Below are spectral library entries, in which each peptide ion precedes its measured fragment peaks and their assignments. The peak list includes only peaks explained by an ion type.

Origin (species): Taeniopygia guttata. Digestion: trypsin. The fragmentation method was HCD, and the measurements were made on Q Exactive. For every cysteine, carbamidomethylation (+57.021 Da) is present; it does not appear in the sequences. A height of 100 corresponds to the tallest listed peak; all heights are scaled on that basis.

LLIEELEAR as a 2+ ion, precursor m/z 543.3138
Mz:84.045, relInt:1, assignment:imm(E-H2O)
Mz:86.097, relInt:100, assignment:imm(L/I)
Mz:102.055, relInt:3, assignment:imm(E)
Mz:112.087, relInt:2, assignment:imm(R-NH3)
Mz:175.119, relInt:7, assignment:y1
Mz:199.180, relInt:42, assignment:a2
Mz:215.139, relInt:5, assignment:internal IE-CO
Mz:227.175, relInt:26, assignment:b2
Mz:243.134, relInt:6, assignment:internal IE
Mz:246.156, relInt:9, assignment:y2
Mz:375.197, relInt:2, assignment:y3
Mz:488.284, relInt:6, assignment:y4
Mz:617.324, relInt:12, assignment:y5
Mz:728.351, relInt:3, assignment:y6-H2O
Mz:746.367, relInt:23, assignment:y6
Mz:859.454, relInt:28, assignment:y7
Mz:972.528, relInt:3, assignment:y8
Confidence: 99%

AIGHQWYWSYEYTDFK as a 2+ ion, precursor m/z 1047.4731
Mz:147.113, relInt:34, assignment:y1
Mz:157.133, relInt:19, assignment:a2
Mz:159.092, relInt:15, assignment:imm(W)
Mz:167.093, relInt:48, assignment:internal GH-CO
Mz:195.088, relInt:41, assignment:internal GH
Mz:266.124, relInt:24, assignment:internal HQ
Mz:294.181, relInt:100, assignment:y2
Mz:323.146, relInt:34, assignment:internal GHQ
Mz:351.213, relInt:56, assignment:a4
Mz:379.208, relInt:50, assignment:b4
Mz:380.146, relInt:15, assignment:internal SYE
Mz:409.207, relInt:25, assignment:y3
Mz:479.268, relInt:10, assignment:a5
Mz:507.267, relInt:71, assignment:b5
Mz:510.255, relInt:39, assignment:y4
Mz:665.354, relInt:12, assignment:a6
Mz:673.319, relInt:38, assignment:y5
Mz:693.349, relInt:34, assignment:b6
Mz:802.360, relInt:25, assignment:y6
Mz:856.408, relInt:42, assignment:b7
Mz:965.424, relInt:18, assignment:y7
Mz:1042.486, relInt:23, assignment:b8
Mz:1052.455, relInt:46, assignment:y8
Mz:1129.524, relInt:14, assignment:b9
Mz:1238.531, relInt:46, assignment:y9
Mz:1401.595, relInt:47, assignment:y10
Mz:1421.636, relInt:18, assignment:b11
Mz:1587.681, relInt:63, assignment:y11
Mz:1698.707, relInt:19, assignment:y12-NH3
Confidence: 99%